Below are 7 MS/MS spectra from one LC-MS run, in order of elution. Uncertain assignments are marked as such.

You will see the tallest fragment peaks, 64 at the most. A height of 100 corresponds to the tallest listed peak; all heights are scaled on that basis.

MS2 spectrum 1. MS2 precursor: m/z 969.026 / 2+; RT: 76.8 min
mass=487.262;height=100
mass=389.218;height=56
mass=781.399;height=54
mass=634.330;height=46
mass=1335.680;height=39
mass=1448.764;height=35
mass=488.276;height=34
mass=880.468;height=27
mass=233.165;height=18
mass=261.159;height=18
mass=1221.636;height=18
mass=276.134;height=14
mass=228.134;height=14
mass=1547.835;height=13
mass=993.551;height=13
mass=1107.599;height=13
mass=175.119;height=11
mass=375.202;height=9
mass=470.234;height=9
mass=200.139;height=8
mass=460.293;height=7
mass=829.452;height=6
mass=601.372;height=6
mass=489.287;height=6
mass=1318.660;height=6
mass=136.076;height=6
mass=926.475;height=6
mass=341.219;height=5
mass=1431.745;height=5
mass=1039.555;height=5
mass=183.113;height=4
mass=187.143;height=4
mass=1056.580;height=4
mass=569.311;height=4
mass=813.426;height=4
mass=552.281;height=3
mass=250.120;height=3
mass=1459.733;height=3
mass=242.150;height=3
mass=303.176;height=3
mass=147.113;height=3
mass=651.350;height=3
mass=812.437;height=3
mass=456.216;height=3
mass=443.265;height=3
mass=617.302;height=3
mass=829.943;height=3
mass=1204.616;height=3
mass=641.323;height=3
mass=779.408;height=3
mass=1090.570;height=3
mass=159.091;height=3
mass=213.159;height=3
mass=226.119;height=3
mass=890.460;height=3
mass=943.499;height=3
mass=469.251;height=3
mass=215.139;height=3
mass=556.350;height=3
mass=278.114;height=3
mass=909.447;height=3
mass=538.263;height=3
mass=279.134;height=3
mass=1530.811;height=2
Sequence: LFQVLNNNLVFFPSQR at M+1, almost certain
Calculated mass: 1935.0367 Da
Bond coverage: 13 of 15
From protein: UDP-glucuronosyltransferase (PSYICH_LOCUS3482, A0A9P0G8Q3)
Annotation: y1 +R (175.119); y2 +Q (303.176); y4 +PS (487.262); y5 +F (634.330); y6 +F (781.399); y7 +V (880.468); y8 +L (993.551); y9 +N (1107.599); y10 +N (1221.636); y11 +N (1335.680); y12 +L (1448.764); y13 +V (1547.835); b2 +LF (261.159); b3 +Q (389.218); b5 +VL (601.372); b7 +NN (829.452); b8 +N (943.499); b9 +L (1056.580); y4-H2O (469.251); y4-NH3 (470.234); y5-NH3 (617.302); y8-H2O++ (488.276); y9-NH3 (1090.570); y10-NH3 (1204.616); y11-NH3 (1318.660); y12-NH3 (1431.745); y13-NH3 (1530.811); y14-NH3++ (829.943); b7-NH3 (812.437); b8-NH3 (926.475); b9-NH3 (1039.555); a2 (233.165); internal QV-CO (200.139); internal VL (213.159); internal QV (228.134); internal FQ (276.134); internal QVL (341.219); internal FQV (375.202)

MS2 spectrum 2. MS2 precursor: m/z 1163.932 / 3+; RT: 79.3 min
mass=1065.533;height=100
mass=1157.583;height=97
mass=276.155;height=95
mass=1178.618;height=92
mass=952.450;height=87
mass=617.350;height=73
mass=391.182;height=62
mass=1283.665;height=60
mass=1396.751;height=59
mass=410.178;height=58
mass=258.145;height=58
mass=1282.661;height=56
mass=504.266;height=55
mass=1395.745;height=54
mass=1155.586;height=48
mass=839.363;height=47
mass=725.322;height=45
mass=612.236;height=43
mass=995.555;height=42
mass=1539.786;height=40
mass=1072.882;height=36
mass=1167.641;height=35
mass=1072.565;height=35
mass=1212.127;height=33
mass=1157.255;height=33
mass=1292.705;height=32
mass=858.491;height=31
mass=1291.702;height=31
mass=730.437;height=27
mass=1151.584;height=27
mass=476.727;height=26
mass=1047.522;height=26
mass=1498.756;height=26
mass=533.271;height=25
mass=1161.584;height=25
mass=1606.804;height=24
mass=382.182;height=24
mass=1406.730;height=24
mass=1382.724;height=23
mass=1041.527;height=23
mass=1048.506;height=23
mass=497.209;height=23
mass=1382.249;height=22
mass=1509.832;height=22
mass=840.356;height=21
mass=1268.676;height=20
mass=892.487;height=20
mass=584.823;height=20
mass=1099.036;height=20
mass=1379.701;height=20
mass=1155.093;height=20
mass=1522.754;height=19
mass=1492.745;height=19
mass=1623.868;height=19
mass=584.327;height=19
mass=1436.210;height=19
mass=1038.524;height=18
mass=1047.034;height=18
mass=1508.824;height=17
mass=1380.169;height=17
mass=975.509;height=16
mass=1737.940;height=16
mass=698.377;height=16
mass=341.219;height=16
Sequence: NSAHSDINLLILDDQTNN[Deamidated]LLDTAHQILLDEK at M+2, about even; alternatively NSAHSDINLLILDDQTN[Deamidated]NLLDTAHQILLDEK at M+2, less likely; alternatively NSAHSDINLLILDDQ[Deamidated]TNNLLDTAHQILLDEK at M+2, less likely
From protein: Glucosylceramidase (PSYICH_LOCUS5374, A0A9P0CJM0)
Annotation (first sequence): y2 +EK (276.155); y3 +D (391.182); y4 +L (504.266); y5 +L (617.350); y6 +I (730.437); y7 +Q (858.491); y8 +H (995.555); y10 +TA (1167.641); y10++ (584.327); y11 +D (1282.661); y12 +L (1395.745); y12++ (698.377); y13 +L (1508.824); y14 +N[Deamidated] (1623.868); y18++ (1041.527); y19++ +D (1099.036); y20++ +L (1155.586); y21++ +I (1212.127); y22++ +L (1268.676); y27++ (1539.786); b4 (410.178); b5 +S (497.209); b6 +D (612.236); b7 +I (725.322); b8 +N (839.363); b9 +L (952.450); b9++ (476.727); b10 +L (1065.533); b10++ (533.271); b11 +I (1178.618); b12 +L (1291.702); b13 +D (1406.730); b26++ (1436.210); b27++ +L (1492.745); b29++ +LD (1606.804); y2-H2O (258.145); y17-NH3++ (975.509); b10-H2O (1047.522); b10-NH3 (1048.506); b11-NH3 (1161.584); a4 (382.182); p-H2O+++ (1157.255); p-NH3+++ (1157.583); internal INL (341.219); y10++ M+1 (584.823); y11 M+1 (1283.665); b12 M+1 (1292.705); y12 M+1 (1396.751); y13 M+1 (1509.832)

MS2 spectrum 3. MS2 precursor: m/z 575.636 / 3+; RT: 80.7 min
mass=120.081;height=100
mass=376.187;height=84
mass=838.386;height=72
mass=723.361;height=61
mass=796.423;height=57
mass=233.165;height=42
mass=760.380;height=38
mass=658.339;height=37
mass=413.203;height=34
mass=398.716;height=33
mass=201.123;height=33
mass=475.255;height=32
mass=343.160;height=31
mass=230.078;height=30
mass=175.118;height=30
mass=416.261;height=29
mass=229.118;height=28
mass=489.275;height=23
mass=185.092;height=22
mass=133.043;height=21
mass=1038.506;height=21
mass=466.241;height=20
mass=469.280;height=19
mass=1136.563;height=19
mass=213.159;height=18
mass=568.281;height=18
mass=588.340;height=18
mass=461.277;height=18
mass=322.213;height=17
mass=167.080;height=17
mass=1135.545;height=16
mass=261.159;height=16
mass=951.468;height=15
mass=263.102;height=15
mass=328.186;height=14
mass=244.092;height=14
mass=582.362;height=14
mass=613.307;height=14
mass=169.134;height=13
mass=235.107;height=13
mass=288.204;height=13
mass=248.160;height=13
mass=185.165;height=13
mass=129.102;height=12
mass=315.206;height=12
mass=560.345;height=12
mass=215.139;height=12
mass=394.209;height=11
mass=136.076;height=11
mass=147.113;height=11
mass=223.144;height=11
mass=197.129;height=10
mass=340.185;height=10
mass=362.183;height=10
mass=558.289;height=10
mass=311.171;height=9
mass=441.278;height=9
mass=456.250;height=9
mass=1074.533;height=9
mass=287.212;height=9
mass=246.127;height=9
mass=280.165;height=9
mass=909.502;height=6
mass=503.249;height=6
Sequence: LFDIVPSLDFC[Carbamidomethyl]QIR at M+2, almost certain
Calculated mass: 1721.8811 Da
Bond coverage: 11 of 13
From protein: RRM domain-containing protein (PSYICH_LOCUS6091, A0A9P0CS20)
Annotation: y1 +R (175.118); y2 +I (288.204); y3 +Q (416.261); y5 +FC[Carbamidomethyl] (723.361); y5++ (362.183); y6 +D (838.386); y7 +L (951.468); y8 +S (1038.506); y9 +P (1135.545); y9++ (568.281); b2 +LF (261.159); b3 +D (376.187); b4 +I (489.275); b5 +V (588.340); a2 (233.165); a4 (461.277); a5 (560.345); internal PS-H2O (167.080); internal VP-CO (169.134); internal PS (185.092); internal IV-CO (185.165); internal VP (197.129); internal SL (201.123); internal IV (213.159); internal DI (229.118); internal FD-CO (235.107); internal FD (263.102); internal DIV (328.186); internal PSLD (413.203); internal FDIV (475.255); imm. F (120.081); imm. C(cam) (133.043)

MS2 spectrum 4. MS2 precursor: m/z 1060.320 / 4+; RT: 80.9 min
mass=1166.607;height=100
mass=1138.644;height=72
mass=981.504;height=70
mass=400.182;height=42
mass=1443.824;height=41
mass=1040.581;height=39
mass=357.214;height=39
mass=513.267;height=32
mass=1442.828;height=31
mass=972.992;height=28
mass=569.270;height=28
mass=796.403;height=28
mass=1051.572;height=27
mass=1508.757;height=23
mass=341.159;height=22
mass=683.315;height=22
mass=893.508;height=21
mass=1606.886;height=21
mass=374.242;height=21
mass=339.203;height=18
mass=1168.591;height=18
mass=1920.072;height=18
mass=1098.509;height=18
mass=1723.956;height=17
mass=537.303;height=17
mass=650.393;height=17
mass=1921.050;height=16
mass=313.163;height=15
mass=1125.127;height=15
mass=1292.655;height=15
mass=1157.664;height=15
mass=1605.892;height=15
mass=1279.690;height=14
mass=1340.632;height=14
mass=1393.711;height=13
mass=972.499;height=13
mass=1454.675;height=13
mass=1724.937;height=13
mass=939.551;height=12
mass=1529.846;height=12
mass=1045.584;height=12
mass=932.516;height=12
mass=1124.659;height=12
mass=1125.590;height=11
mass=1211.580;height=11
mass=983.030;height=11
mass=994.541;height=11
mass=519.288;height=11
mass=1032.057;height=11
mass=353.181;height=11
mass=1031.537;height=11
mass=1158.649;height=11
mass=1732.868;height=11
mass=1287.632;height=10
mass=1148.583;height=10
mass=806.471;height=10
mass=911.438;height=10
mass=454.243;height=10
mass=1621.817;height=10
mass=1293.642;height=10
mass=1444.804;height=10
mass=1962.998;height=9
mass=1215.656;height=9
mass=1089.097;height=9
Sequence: DKIPAVIIRPTIVC[Carbamidomethyl]STISDPVPGWLDNIN[Deamidated]GTSGVLYGVAK at M+1, highly likely
Calculated mass: 4236.2504 Da
Bond coverage: 18 of 39
From protein: Fatty acyl-CoA reductase (PSYICH_LOCUS14727, A0A9P0D7V1)
Annotation: y4 (374.242); y5 +Y (537.303); y6 +L (650.393); y8 +GV (806.471); y9 +S (893.508); y10 +T (994.541); y11 +G (1051.572); y12 +N[Deamidated] (1166.607); y13 +I (1279.690); y14 +N (1393.711); y15 +D (1508.757); y16 +L (1621.817); y19++ +PGW (981.504); b3 +DKI (357.214); b17++ (939.551); b19++ +SD (1040.581); b20++ +P (1089.097); b21++ +V (1138.644); b23++ +PG (1215.656); y12-H2O (1148.583); y19-H2O++ (972.499); y19-NH3++ (972.992); b3-H2O (339.203); b19-NH3++ (1032.057); internal PGW (341.159); internal NIN[Deamidated]G (400.182); internal PGWL (454.243); internal PGWLD (569.270); internal PGWLDN (683.315)

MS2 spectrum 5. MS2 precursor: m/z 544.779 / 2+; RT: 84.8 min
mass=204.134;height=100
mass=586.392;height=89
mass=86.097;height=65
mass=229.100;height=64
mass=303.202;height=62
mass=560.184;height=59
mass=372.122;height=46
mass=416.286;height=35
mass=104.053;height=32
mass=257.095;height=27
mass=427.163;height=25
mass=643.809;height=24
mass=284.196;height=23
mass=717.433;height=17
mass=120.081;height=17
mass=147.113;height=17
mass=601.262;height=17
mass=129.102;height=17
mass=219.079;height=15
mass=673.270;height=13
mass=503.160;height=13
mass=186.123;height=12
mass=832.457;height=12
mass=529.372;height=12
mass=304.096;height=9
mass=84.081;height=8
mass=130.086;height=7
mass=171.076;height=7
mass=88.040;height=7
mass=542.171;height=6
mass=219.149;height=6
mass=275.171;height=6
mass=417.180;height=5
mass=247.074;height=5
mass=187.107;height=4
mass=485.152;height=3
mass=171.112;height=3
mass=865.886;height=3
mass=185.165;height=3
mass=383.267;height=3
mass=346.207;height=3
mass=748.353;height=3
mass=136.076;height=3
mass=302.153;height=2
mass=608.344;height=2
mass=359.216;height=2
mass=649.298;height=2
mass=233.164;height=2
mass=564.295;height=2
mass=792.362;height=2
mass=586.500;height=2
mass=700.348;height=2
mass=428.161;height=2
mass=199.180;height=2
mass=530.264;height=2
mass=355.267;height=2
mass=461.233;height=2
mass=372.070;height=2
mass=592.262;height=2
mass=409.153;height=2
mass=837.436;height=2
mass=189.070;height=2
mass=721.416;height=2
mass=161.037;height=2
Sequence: C[Pyro-carbamidomethyl]LDMGLIVGK, more likely than not
Annotation: y1 +K (147.113); y2 +G (204.134); y3 +V (303.202); y4 +I (416.286); y5 +L (529.372); y6 +G (586.392); y7 +M (717.433); y7++ (359.216); y8 +D (832.457); b2 +C[Pyro-carbamidomethyl]L (257.095); b3 +D (372.122); b4 +M (503.160); b5 +G (560.184); b6 +L (673.270); y1-H2O (129.102); y1-NH3 (130.086); y2-H2O (186.123); y2-NH3 (187.107); b4-H2O (485.152); b5-H2O (542.171); a2 (229.100); internal GL (171.112); internal MG (189.070); internal DM-CO (219.079); internal DM (247.074); internal GLI (284.196); internal MGL (302.153); internal DMG (304.096); internal GLIV (383.267); internal LDMG (417.180); imm. K-NH3 (84.081); imm. L/I (86.097); imm. D (88.040); imm. M (104.053)

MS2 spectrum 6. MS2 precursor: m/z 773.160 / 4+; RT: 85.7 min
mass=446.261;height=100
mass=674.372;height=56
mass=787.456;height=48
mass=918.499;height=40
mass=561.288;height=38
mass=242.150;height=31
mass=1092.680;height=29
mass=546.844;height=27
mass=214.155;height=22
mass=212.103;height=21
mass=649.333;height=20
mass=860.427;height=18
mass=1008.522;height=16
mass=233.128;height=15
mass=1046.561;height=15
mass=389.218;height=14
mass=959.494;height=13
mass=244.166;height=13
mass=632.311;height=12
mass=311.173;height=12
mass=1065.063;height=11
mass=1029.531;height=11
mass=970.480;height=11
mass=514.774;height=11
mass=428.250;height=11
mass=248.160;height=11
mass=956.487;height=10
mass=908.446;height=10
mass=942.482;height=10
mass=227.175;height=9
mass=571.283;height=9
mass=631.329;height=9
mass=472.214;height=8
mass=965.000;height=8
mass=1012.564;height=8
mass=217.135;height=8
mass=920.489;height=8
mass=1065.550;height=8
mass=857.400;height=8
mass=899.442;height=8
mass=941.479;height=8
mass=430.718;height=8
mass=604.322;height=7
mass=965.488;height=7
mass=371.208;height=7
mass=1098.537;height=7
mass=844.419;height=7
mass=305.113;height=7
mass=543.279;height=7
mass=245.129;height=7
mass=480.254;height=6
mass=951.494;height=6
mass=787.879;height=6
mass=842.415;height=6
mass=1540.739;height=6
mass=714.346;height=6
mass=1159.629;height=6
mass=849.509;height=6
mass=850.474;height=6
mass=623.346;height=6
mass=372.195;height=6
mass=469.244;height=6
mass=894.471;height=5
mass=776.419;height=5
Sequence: QIFPYPNVLNDEQKELLQMLIDPTTK at M+2, almost certain
Calculated mass: 3086.5998 Da
Bond coverage: 16 of 25
From protein: Very long-chain specific acyl-CoA dehydrogenase, mitochondrial (PSYICH_LOCUS4411, A0A9P0CMP5)
Annotation: y2 +TK (248.160); y4 +PT (446.261); y5 +D (561.288); y6 +I (674.372); y7 +L (787.456); y8 +M (918.499); y9 +Q (1046.561); y10 +L (1159.629); y16++ (951.494); y17++ +N (1008.522); y18++ +L (1065.063); b2 +QI (242.150); b3 +F (389.218); b5 +PY (649.333); b7 +PN (860.427); b8 +V (959.494); b15++ (908.446); b16++ +L (965.000); y4-H2O (428.250); y5-H2O (543.279); y9-NH3 (1029.531); y9-H2O++ (514.774); b3-H2O (371.208); b3-NH3 (372.195); b4-NH3 (469.244); b5-H2O (631.329); b5-NH3 (632.311); b7-H2O (842.415); b8-H2O (941.479); b8-NH3 (942.482); b13-H2O (1540.739); b15-H2O++ (899.442); b16-NH3++ (956.487); a2 (214.155); internal PN (212.103); internal FP-CO (217.135); internal LL (227.175); internal FP (245.129); internal PNV (311.173)

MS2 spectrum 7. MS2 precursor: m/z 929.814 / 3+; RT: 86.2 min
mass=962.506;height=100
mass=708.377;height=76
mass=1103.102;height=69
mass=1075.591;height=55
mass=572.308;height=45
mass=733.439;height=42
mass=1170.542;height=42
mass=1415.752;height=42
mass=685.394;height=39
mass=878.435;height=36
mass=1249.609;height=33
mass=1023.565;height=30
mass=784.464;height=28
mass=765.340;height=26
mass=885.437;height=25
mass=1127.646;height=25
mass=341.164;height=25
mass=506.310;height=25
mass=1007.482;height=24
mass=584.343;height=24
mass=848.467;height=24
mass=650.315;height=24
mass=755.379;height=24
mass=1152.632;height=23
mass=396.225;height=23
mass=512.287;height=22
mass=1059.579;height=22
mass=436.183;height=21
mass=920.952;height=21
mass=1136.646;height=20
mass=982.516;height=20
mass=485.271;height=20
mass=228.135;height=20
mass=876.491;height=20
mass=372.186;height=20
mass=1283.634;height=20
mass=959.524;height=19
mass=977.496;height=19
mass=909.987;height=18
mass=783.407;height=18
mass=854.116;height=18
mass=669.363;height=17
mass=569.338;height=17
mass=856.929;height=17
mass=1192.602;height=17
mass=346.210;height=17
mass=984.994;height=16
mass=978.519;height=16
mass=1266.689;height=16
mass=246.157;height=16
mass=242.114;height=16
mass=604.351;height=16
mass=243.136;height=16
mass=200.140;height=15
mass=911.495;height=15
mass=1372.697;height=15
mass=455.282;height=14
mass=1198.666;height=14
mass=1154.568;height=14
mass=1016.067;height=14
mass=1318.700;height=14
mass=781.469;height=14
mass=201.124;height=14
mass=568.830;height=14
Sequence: HSPLVLTQFLAESLGSQVLDTLC[Carbamidomethyl]EK at M+2, highly likely
Calculated mass: 2784.4368 Da
Bond coverage: 11 of 24
From protein: Histone-lysine N-methyltransferase (PSYICH_LOCUS9084, A0A9P0GFK5)
Annotation: y3 +C[Carbamidomethyl]EK (436.183); y5 +TL (650.315); y6 +D (765.340); y7 +L (878.435); y8 +V (977.496); y10 +SQ (1192.602); y11 +G (1249.609); b8 (876.491); b9 +F (1023.565); b9++ (512.287); b10 +L (1136.646); b10++ (568.830); b11++ +A (604.351); b12-H2O (1318.700); b20-H2O++ (1059.579); internal GSQV (372.186)

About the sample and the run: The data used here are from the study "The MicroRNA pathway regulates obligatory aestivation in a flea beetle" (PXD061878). Organism: Psylliodes chrysocephalus. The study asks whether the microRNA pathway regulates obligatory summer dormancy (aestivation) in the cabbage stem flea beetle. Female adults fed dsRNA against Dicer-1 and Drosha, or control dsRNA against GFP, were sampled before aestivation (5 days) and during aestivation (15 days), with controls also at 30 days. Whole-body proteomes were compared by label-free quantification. Protease used: trypsin. MS2 spectra: HCD, acquired on Q Exactive.